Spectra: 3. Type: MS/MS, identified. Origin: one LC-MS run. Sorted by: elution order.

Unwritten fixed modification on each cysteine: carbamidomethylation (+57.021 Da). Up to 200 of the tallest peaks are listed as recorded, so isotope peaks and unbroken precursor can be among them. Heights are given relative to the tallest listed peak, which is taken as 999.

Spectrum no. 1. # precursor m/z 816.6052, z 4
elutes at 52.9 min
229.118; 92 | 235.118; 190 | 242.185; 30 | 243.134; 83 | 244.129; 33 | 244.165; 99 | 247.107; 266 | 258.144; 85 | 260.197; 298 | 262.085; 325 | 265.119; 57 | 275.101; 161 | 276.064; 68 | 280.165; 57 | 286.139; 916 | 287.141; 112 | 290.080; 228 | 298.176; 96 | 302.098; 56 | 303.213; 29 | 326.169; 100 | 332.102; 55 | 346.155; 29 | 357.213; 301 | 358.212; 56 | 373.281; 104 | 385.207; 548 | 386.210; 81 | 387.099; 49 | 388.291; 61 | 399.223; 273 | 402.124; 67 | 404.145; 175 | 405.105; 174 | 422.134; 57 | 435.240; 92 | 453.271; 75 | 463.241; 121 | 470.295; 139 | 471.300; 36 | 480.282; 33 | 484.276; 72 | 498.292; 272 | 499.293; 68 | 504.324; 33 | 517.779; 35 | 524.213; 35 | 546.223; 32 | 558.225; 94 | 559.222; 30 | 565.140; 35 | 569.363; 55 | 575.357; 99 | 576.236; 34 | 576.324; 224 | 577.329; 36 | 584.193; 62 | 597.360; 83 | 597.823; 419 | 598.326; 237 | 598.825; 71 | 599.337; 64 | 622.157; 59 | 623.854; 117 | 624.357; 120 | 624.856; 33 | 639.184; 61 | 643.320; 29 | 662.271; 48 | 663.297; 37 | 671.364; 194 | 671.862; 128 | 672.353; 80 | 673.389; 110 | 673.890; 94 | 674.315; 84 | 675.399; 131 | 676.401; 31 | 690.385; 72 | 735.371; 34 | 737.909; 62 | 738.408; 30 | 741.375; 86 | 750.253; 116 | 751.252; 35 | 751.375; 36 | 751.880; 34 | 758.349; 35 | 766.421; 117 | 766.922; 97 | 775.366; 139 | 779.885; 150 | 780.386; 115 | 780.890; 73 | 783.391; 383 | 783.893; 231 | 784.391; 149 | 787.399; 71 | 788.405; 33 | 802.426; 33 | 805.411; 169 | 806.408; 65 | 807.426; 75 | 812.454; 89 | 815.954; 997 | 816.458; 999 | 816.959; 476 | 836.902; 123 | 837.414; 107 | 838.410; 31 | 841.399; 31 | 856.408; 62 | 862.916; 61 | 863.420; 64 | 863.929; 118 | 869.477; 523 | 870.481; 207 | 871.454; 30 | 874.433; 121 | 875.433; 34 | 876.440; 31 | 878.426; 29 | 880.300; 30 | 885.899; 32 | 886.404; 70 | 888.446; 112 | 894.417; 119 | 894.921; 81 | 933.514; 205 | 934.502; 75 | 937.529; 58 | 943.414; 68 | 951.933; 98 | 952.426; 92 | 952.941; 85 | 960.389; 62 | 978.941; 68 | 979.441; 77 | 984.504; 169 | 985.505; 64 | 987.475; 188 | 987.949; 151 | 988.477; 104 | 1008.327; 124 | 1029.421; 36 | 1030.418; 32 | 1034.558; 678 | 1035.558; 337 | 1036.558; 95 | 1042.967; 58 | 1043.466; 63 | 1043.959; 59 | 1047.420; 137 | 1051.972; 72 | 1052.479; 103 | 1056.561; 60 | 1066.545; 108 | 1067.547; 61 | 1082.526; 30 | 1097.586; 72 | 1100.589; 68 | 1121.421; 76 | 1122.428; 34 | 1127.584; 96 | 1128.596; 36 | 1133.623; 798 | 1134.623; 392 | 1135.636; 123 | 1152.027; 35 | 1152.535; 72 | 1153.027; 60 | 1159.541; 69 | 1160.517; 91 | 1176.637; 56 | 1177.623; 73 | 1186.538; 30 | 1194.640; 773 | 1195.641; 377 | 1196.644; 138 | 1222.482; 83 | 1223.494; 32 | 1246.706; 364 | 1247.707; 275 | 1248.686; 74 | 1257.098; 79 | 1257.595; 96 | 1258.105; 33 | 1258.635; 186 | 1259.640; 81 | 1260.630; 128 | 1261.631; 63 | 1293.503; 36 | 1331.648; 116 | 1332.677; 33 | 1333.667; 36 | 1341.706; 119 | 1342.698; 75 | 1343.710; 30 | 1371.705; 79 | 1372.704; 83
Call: CEDCGKPLSIEADDNGCFPLDGHVLCRK via the M+1 peak
Probability correct: 0.90
Annotation:
* 303.213 = y2
* 463.241 = y3
* 576.324 = y4
* 675.399 = y5
* 812.454 = y6
* 869.477 = y7
* 435.240 = y7(2+)
* 984.504 = y8
* 1097.586 = y9
* 1194.640 = y10
* 597.823 = y10(2+)
* 1341.706 = y11
* 671.364 = y11(2+)
* 751.375 = y12(2+)
* 779.885 = y13(2+)
* 836.902 = y14(2+)
* 894.417 = y15(2+)
* 951.933 = y16(2+)
* 1051.972 = y18(2+)
* 1152.027 = y20(2+)
* 1257.098 = y22(2+)
* 290.080 = b2
* 405.105 = b3
* 565.140 = b4
* 622.157 = b5
* 750.253 = b6
* 960.389 = b8
* 1047.420 = b9
* 524.213 = b9(2+)
* 1160.517 = b10
* 1176.637 = y10-18
* 1177.623 = y10-17
* 885.899 = y15-17(2+)
* 943.414 = y16-17(2+)
* 978.941 = y17-17(2+)
* 1042.967 = y18-18(2+)
* 387.099 = b3-18
* 1029.421 = b9-18
* 262.085 = a2
* 280.165 = PLS-18 internal
* 286.139 = LDG internal
* 298.176 = PLS internal
* 302.098 = ADD internal
* 326.169 = PLD internal
* 332.102 = NGC internal
* 346.155 = CGK internal
* 358.212 = FPL internal
* 402.124 = DDNG internal
* 287.141 = LDG internal isotope
* 577.329 = y4 isotope
* 598.326 = y10(2+) isotope
* 598.825 = y10(2+) 2nd isotope
* 671.862 = y11(2+) isotope
* 676.401 = y5 isotope
* 751.252 = b6 isotope
* 751.880 = y12(2+) isotope
* 780.386 = y13(2+) isotope
* 780.890 = y13(2+) 2nd isotope
* 870.481 = y7 isotope
* 886.404 = y15-17(2+) isotope
* 894.921 = y15(2+) isotope
* 952.426 = y16(2+) isotope
* 979.441 = y17-17(2+) isotope
* 985.505 = y8 isotope
* 1030.418 = b9-18 isotope
* 1043.466 = y18-18(2+) isotope
* 1043.959 = y18-18(2+) 2nd isotope
* 1052.479 = y18(2+) isotope
* 1152.535 = y20(2+) isotope
* 1153.027 = y20(2+) 2nd isotope
* 1195.641 = y10 isotope
* 1196.644 = y10 2nd isotope
* 1257.595 = y22(2+) isotope
* 1258.105 = y22(2+) 2nd isotope
* 1342.698 = y11 isotope
* 1343.710 = y11 2nd isotope

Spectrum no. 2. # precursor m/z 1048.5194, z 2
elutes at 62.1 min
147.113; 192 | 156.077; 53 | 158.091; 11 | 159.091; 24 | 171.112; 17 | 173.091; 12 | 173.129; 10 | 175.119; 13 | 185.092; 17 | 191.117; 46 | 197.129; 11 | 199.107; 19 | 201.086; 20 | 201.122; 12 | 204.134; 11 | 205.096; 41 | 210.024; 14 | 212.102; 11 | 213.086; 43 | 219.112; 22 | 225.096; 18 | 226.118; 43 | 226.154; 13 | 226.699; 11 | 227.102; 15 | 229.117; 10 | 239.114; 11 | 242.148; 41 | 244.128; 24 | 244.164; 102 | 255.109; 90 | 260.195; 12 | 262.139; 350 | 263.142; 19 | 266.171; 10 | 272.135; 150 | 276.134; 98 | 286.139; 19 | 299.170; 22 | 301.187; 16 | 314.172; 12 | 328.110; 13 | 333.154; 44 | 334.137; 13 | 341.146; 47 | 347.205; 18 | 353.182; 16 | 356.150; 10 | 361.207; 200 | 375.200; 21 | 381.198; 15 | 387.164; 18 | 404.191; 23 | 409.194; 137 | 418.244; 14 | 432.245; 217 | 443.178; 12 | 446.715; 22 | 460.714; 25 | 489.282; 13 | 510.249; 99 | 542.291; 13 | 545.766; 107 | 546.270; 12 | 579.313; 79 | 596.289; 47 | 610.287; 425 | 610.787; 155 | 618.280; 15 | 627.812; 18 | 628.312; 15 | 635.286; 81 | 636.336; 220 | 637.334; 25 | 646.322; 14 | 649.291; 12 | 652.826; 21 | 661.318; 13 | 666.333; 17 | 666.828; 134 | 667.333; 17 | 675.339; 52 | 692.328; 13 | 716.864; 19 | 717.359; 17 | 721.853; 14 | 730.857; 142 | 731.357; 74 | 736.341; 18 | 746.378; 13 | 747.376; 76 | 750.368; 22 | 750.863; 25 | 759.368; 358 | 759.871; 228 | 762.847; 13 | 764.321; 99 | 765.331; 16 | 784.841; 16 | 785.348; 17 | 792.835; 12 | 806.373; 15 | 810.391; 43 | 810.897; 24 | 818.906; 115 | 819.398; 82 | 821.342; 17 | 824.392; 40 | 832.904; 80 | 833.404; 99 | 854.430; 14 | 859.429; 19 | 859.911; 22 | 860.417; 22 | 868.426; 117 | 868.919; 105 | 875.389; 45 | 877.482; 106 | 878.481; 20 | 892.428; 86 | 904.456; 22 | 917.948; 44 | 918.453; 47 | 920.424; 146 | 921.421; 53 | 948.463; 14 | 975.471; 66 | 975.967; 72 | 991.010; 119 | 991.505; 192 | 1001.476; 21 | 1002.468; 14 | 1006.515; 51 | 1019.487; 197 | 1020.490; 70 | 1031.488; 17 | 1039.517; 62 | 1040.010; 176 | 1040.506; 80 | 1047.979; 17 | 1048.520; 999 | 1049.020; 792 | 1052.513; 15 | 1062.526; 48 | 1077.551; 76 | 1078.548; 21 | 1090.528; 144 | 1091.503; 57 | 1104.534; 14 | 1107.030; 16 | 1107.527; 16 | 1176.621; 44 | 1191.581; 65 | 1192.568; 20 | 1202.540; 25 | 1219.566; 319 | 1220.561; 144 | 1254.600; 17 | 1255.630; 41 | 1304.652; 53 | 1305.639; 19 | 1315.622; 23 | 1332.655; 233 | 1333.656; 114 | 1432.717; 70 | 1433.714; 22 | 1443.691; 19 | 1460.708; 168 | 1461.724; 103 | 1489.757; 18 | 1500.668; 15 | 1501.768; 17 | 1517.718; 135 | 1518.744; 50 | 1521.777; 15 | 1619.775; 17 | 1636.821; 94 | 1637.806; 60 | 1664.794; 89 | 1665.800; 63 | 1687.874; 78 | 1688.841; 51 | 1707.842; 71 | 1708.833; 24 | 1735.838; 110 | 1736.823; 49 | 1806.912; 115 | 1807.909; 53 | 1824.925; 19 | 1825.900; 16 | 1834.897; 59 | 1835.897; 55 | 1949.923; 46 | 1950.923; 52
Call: DRHPEEGVVAELQGFAVDK
Probability correct: 0.99
Annotation:
* 147.113 = y1
* 262.139 = y2
* 361.207 = y3
* 432.245 = y4
* 579.313 = y5
* 636.336 = y6
* 877.482 = y8
* 1006.515 = y9
* 1077.551 = y10
* 1176.621 = y11
* 1824.925 = y17
* 991.010 = y18(2+)
* 272.135 = b2
* 409.194 = b3
* 635.286 = b5
* 764.321 = b6
* 821.342 = b7
* 920.424 = b8
* 1019.487 = b9
* 510.249 = b9(2+)
* 1090.528 = b10
* 545.766 = b10(2+)
* 1219.566 = b11
* 610.287 = b11(2+)
* 1332.655 = b12
* 666.828 = b12(2+)
* 1460.708 = b13
* 730.857 = b13(2+)
* 1517.718 = b14
* 759.368 = b14(2+)
* 1664.794 = b15
* 832.904 = b15(2+)
* 1735.838 = b16
* 868.426 = b16(2+)
* 1834.897 = b17
* 917.948 = b17(2+)
* 1949.923 = b18
* 975.471 = b18(2+)
* 244.128 = y2-18
* 746.378 = y7-18
* 1806.912 = y17-18
* 904.456 = y17-17(2+)
* 255.109 = b2-17
* 1001.476 = b9-18
* 1202.540 = b11-17
* 1315.622 = b12-17
* 1443.691 = b13-17
* 721.853 = b13-18(2+)
* 750.368 = b14-18(2+)
* 750.863 = b14-17(2+)
* 824.392 = b15-17(2+)
* 859.911 = b16-17(2+)
* 381.198 = a3
* 892.428 = a8
* 1062.526 = a10
* 1304.652 = a12
* 1432.717 = a13
* 1707.842 = a16
* 1039.517 = precursor-18(2+)
* 1040.010 = precursor-17(2+)
* 1048.520 = precursor(2+)
* 171.112 = VA internal
* 173.091 = AE-28 internal
* 191.117 = FA-28 internal
* 199.107 = PE-28 internal
* 201.086 = AE internal
* 205.096 = GF internal
* 219.112 = FA internal
* 227.102 = PE internal
* 242.148 = LQ internal
* 276.134 = GFA internal
* 286.139 = EGV internal
* 299.170 = LQG internal
* 314.172 = AEL internal
* 333.154 = QGF internal
* 375.200 = GFAV internal
* 404.191 = QGFA internal
* 263.142 = y2 isotope
* 546.270 = b10(2+) isotope
* 610.787 = b11(2+) isotope
* 637.334 = y6 isotope
* 667.333 = b12(2+) isotope
* 731.357 = b13(2+) isotope
* 759.871 = b14(2+) isotope
* 765.331 = b6 isotope
* 833.404 = b15(2+) isotope
* 860.417 = b16-17(2+) isotope
* 878.481 = y8 isotope
* 918.453 = b17(2+) isotope
* 921.421 = b8 isotope
* 975.967 = b18(2+) isotope
* 991.505 = y18(2+) isotope
* 1020.490 = b9 isotope
* 1040.506 = precursor-17(2+) isotope
* 1049.020 = precursor(2+) isotope
* 1078.548 = y10 isotope
* 1220.561 = b11 isotope
* 1333.656 = b12 isotope
* 1433.714 = a13 isotope
* 1461.724 = b13 isotope
* 1665.800 = b15 isotope
* 1708.833 = a16 isotope
* 1807.909 = y17-18 isotope
* 1835.897 = b17 isotope
* 1950.923 = b18 isotope

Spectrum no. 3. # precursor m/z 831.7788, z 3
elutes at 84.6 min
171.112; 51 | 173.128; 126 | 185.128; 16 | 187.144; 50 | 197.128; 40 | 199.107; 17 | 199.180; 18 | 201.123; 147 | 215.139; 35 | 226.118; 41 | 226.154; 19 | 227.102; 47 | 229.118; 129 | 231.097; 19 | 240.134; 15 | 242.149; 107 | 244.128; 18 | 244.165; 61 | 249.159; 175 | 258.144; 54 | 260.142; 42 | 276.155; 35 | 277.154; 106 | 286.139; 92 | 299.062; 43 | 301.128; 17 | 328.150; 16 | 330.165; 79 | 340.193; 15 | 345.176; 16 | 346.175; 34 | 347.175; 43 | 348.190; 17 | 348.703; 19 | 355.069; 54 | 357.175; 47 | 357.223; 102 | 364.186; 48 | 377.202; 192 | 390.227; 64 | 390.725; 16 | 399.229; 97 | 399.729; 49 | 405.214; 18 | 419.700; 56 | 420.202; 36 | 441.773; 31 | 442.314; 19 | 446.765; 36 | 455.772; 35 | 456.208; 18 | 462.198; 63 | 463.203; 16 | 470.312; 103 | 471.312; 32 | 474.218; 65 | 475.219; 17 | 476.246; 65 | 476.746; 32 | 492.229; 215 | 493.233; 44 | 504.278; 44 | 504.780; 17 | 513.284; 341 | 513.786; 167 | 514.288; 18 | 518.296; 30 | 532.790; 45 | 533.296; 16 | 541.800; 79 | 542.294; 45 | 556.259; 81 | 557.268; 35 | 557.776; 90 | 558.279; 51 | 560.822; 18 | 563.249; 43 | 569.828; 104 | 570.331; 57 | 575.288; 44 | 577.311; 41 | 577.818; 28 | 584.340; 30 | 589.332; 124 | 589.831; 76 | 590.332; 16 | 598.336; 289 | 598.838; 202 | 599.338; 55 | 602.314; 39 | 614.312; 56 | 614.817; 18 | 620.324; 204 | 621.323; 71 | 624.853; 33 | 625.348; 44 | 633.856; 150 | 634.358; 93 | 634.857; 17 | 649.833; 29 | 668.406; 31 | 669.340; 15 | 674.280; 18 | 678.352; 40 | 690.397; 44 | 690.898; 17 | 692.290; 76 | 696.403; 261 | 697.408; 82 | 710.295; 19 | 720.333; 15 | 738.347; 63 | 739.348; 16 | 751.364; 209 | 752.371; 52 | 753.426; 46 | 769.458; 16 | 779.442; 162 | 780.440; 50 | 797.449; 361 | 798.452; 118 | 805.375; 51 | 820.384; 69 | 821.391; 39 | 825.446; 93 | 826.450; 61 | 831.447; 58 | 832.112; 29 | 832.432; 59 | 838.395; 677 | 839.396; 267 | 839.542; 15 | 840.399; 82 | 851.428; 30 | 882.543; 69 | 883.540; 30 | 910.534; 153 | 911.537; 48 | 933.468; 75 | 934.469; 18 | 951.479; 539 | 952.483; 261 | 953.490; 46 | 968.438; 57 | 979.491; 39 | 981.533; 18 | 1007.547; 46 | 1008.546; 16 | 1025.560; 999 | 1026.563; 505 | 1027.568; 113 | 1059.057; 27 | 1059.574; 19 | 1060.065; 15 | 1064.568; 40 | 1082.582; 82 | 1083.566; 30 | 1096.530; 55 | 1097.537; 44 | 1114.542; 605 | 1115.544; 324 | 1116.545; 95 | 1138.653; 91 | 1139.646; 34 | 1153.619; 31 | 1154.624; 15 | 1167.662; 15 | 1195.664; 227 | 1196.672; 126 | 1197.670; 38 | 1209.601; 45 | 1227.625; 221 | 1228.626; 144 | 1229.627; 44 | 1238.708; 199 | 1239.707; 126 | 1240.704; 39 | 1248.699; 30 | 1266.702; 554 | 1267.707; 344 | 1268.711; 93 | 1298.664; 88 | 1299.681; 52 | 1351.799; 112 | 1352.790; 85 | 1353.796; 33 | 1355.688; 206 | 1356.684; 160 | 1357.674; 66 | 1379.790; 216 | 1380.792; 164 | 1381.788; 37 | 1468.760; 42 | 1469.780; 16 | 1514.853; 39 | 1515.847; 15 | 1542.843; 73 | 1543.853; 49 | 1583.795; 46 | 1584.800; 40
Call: SIRLPETIDLGALYLSMKDTEK
Probability correct: 0.99
Annotation:
* 276.155 = y2
* 377.202 = y3
* 492.229 = y4
* 620.324 = y5
* 751.364 = y6
* 838.395 = y7
* 419.700 = y7(2+)
* 951.479 = y8
* 476.246 = y8(2+)
* 1114.542 = y9
* 557.776 = y9(2+)
* 1227.625 = y10
* 614.312 = y10(2+)
* 1298.664 = y11
* 649.833 = y11(2+)
* 1355.688 = y12
* 678.352 = y12(2+)
* 1468.760 = y13
* 1583.795 = y14
* 201.123 = b2
* 357.223 = b3
* 470.312 = b4
* 696.403 = b6
* 348.703 = b6(2+)
* 797.449 = b7
* 399.229 = b7(2+)
* 910.534 = b8
* 455.772 = b8(2+)
* 1025.560 = b9
* 513.284 = b9(2+)
* 1138.653 = b10
* 569.828 = b10(2+)
* 1195.664 = b11
* 598.336 = b11(2+)
* 1266.702 = b12
* 633.856 = b12(2+)
* 1379.790 = b13
* 690.397 = b13(2+)
* 1542.843 = b14
* 258.144 = y2-18
* 474.218 = y4-18
* 602.314 = y5-18
* 820.384 = y7-18
* 933.468 = y8-18
* 1096.530 = y9-18
* 669.340 = y12-18(2+)
* 779.442 = b7-18
* 390.227 = b7-18(2+)
* 446.765 = b8-18(2+)
* 1007.547 = b9-18
* 504.278 = b9-18(2+)
* 560.822 = b10-18(2+)
* 589.332 = b11-18(2+)
* 1248.699 = b12-18
* 624.853 = b12-18(2+)
* 625.348 = b12-17(2+)
* 173.128 = a2
* 442.314 = a4
* 668.406 = a6
* 769.458 = a7
* 882.543 = a8
* 1238.708 = a12
* 1351.799 = a13
* 1514.853 = a14
* 171.112 = LG internal
* 185.128 = AL internal
* 187.144 = TI-28 internal
* 197.128 = TI-18 internal
* 199.107 = PE-28 internal
* 215.139 = TI internal
* 227.102 = PE internal
* 229.118 = ID internal
* 231.097 = ET internal
* 242.149 = LGA internal
* 244.128 = KD internal
* 249.159 = LY-28 internal
* 260.142 = MK internal
* 277.154 = LY internal
* 286.139 = DLG internal
* 328.150 = PET internal
* 330.165 = TID internal
* 345.176 = KDT internal
* 346.175 = YLS-18 internal
* 347.175 = SMK internal
* 348.190 = ALY internal
* 357.175 = DLGA internal
* 364.186 = YLS internal
* 405.214 = GALY internal
* 462.198 = SMKD internal
* 556.259 = PETID internal
* 390.725 = b7-18(2+) isotope
* 399.729 = b7(2+) isotope
* 420.202 = y7(2+) isotope
* 463.203 = SMKD internal isotope
* 471.312 = b4 isotope
* 475.219 = y4-18 isotope
* 476.746 = y8(2+) isotope
* 493.233 = y4 isotope
* 504.780 = b9-18(2+) isotope
* 513.786 = b9(2+) isotope
* 514.288 = b9(2+) 2nd isotope
* 558.279 = y9(2+) isotope
* 570.331 = b10(2+) isotope
* 589.831 = b11-18(2+) isotope
* 590.332 = b11-18(2+) 2nd isotope
* 598.838 = b11(2+) isotope
* 599.338 = b11(2+) 2nd isotope
* 614.817 = y10(2+) isotope
* 621.323 = y5 isotope
* 634.358 = b12(2+) isotope
* 634.857 = b12(2+) 2nd isotope
* 690.898 = b13(2+) isotope
* 697.408 = b6 isotope
* 752.371 = y6 isotope
* 780.440 = b7-18 isotope
* 798.452 = b7 isotope
* 821.391 = y7-18 isotope
* 839.396 = y7 isotope
* 840.399 = y7 2nd isotope
* 883.540 = a8 isotope
* 911.537 = b8 isotope
* 934.469 = y8-18 isotope
* 952.483 = y8 isotope
* 953.490 = y8 2nd isotope
* 1008.546 = b9-18 isotope
* 1026.563 = b9 isotope
* 1027.568 = b9 2nd isotope
* 1097.537 = y9-18 isotope
* 1115.544 = y9 isotope
* 1116.545 = y9 2nd isotope
* 1196.672 = b11 isotope
* 1197.670 = b11 2nd isotope
* 1228.626 = y10 isotope
* 1229.627 = y10 2nd isotope
* 1239.707 = a12 isotope
* 1240.704 = a12 2nd isotope
* 1267.707 = b12 isotope
* 1268.711 = b12 2nd isotope
* 1356.684 = y12 isotope
* 1380.792 = b13 isotope
* 1381.788 = b13 2nd isotope
* 1515.847 = a14 isotope
* 1543.853 = b14 isotope
* 1584.800 = y14 isotope

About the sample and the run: The sample was taken from Homo sapiens. Experimental condition: clinical group: rheumatoid arthritis; material: CD8+ T cells; method: LC-MS/MS Q Exactive. Protein cleavage by trypsin. Spectra were acquired by HCD fragmentation.